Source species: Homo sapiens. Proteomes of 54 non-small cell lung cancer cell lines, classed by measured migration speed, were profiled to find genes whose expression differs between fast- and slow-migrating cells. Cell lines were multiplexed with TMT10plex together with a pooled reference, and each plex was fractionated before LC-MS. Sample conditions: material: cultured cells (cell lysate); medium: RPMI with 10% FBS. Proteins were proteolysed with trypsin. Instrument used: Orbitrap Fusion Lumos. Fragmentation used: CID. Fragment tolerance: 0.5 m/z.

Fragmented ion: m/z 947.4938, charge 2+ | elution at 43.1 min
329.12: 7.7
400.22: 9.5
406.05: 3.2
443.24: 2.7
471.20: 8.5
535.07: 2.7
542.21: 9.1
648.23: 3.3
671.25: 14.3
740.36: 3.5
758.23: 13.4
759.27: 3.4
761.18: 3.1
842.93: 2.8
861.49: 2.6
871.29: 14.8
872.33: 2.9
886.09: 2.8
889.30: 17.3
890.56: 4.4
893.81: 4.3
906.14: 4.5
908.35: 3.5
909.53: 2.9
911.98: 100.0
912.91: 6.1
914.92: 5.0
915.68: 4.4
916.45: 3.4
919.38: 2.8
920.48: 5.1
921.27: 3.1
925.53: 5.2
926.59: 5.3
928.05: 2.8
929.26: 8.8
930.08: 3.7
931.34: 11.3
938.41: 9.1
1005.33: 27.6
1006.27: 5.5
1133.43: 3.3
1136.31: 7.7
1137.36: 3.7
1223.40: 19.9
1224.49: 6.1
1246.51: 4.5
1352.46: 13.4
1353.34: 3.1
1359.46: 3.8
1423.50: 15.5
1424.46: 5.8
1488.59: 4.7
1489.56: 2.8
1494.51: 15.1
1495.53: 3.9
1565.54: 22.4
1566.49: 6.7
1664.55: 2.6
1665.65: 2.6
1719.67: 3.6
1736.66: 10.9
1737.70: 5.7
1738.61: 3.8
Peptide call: [+229.1629]-VAAAESMPFLLEC[+57.0215]AR (confidence 99%)
Molecular formula: C80[13C]4H137N20[15N]O24S2
Precursor mass error: +2.1 ppm
Explained intensity: 59%
Backbone bonds with an ion: 13 of 14
Taxon: Homo sapiens
Measured neutral mass: 1892.973 Da
Assigned peaks:
| m/z | ion |
|---|---|
| 329.12 | b1 |
| 400.22 | b2 |
| 406.05 | y3 |
| 443.24 | a3 |
| 471.20 | b3 |
| 535.07 | y4 |
| 542.21 | b4 |
| 648.23 | y5 |
| 671.25 | b5 |
| 740.36 | b6-H2O |
| 758.23 | b6 |
| 759.27 | b6 M+1 |
| 761.18 | y6 |
| 871.29 | b7-H2O |
| 872.33 | b7-H2O M+1 |
| 889.30 | b7 |
| 908.35 | y7 |
| 938.41 | precursor-H2O++ |
| 1005.33 | y8 |
| 1006.27 | y8 M+1 |
| 1133.43 | b9 |
| 1136.31 | y9 |
| 1137.36 | y9 M+1 |
| 1223.40 | y10 |
| 1224.49 | y10 M+1 |
| 1246.51 | b10 |
| 1352.46 | y11 |
| 1353.34 | y11 M+1 |
| 1359.46 | b11 |
| 1423.50 | y12 |
| 1424.46 | y12 M+1 |
| 1488.59 | b12 |
| 1489.56 | b12 M+1 |
| 1494.51 | y13 |
| 1495.53 | y13 M+1 |
| 1565.54 | y14 |
| 1566.49 | y14 M+1 |
| 1719.67 | b14 |